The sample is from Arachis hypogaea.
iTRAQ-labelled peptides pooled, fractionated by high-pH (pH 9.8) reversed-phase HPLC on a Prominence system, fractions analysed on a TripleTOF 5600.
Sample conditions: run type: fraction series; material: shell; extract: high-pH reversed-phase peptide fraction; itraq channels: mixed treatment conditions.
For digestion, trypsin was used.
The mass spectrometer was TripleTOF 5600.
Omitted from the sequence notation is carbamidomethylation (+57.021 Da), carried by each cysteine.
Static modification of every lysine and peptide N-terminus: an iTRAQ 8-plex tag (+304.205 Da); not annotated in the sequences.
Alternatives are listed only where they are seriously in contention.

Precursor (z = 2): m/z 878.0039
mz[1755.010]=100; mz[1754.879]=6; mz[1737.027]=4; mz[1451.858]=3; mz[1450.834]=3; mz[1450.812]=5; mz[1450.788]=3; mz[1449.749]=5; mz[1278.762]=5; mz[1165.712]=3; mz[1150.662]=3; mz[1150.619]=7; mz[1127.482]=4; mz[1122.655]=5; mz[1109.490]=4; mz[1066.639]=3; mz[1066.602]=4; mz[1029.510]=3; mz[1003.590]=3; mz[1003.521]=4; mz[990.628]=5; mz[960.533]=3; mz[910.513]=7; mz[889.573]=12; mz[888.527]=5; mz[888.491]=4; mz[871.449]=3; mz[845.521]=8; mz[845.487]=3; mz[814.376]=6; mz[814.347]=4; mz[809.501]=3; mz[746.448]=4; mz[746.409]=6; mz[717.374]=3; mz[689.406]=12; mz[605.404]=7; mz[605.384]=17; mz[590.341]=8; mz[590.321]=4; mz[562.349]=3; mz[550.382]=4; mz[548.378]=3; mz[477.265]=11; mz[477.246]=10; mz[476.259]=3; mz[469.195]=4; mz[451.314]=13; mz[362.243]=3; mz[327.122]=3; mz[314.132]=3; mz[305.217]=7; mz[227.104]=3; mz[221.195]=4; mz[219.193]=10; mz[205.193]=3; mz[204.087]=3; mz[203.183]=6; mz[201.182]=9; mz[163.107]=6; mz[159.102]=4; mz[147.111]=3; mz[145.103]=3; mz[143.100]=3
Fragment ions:
- y1 +K, 451.31
- y3 +PG, 605.38
- y6 +TGF, 910.51
- y8 +GV, 1066.60
- y10 +IV, 1278.76
- b2 +GD, 477.27
- b3 +I, 590.34
- b4 +V, 689.41
- b5 +G, 746.45
- b6 +V, 845.49
- b8 +TG, 1003.59
- b9 +F, 1150.66
- a3, 562.35
- p, 1755.01
Possible sequences:
1. GDIVGVTGFPGK - near certain, 99%
Modified residues: only the fixed ones
Formula: C66[13C]14H131N19[15N]2O22
Monoisotopic mass: 1754.0188 Da
Mass error: -14.5 ppm
Intensity explained: 46%
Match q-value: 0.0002
Stretches of unproven order: G1-D2, T7-G8, P10-G11